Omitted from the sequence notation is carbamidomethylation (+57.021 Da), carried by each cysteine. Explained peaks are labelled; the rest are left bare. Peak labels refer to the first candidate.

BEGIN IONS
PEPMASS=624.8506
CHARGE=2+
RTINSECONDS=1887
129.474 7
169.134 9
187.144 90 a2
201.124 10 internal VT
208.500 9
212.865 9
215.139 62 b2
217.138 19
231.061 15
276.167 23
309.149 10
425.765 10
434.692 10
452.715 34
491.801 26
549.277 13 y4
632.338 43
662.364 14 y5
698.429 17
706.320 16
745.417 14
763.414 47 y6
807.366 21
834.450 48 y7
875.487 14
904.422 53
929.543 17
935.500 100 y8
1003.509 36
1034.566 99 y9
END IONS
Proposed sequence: TIVTATINPYR (99%)
Matched intensity: 54%
Cleavages seen: 6 of 10
Neutral mass: 1247.687 Da

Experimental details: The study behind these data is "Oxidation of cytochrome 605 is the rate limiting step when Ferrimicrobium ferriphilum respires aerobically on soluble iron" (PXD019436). The sample analysed here came from Ferrimicrobium acidiphilum DSM 19497. Sample details: strain: DSM 19497; material: cells. Digestion protease: trypsin. Mass spectrometer: Orbitrap Fusion. Fragmentation method: HCD.